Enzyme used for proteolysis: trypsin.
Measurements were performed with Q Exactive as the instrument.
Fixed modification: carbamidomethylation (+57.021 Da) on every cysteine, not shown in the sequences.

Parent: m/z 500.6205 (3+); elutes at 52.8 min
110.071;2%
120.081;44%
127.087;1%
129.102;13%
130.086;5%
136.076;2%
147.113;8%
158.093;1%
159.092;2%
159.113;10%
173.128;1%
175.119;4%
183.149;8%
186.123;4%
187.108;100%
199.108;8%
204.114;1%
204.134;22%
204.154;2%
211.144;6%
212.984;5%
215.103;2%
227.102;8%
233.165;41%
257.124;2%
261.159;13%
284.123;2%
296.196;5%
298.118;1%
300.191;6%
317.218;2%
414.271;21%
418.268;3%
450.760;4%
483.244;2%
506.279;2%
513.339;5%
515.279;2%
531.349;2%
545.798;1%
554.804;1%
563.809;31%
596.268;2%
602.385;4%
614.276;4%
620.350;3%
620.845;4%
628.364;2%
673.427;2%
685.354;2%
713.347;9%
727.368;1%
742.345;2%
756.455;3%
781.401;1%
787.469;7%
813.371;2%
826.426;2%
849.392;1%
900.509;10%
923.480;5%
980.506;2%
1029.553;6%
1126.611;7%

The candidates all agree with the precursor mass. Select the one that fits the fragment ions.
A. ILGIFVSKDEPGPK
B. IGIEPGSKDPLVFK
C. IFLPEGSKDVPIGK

C, which is IFLPEGSKDVPIGK.

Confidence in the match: confident
Annotated peaks: 147.113 -> y1+, 204.134 -> y2+, 317.218 -> y3+, 159.113 -> y3++, 414.271 -> y4+, 513.339 -> y5+, 628.364 -> y6+, 756.455 -> y7+, 900.509 -> y9+, 450.760 -> y9++, 1029.553 -> y10+, 515.279 -> y10++, 1126.611 -> y11+, 563.809 -> y11++, 620.350 -> y12++, 261.159 -> b2+, 129.102 -> y1-H2O+, 130.086 -> y1-NH3+, 186.123 -> y2-H2O+, 187.108 -> y2-NH3+, 300.191 -> y3-NH3+, 506.279 -> y10-H2O++, 554.804 -> y11-H2O++, 233.165 -> a2+, 183.149 -> int LP-CO, 199.108 -> int PE-CO, 211.144 -> int LP, 227.102 -> int PE, 284.123 -> int PEG, 614.276 -> int PEGSKD, 120.081 -> imm F
Another precursor seems to contribute: DVNAAIASIK (2+, m/z 501.28): 215.103 -> b2+, 418.268 -> y4+, 531.349 -> y5+, 602.385 -> y6+, 673.427 -> y7+, 787.469 -> y8+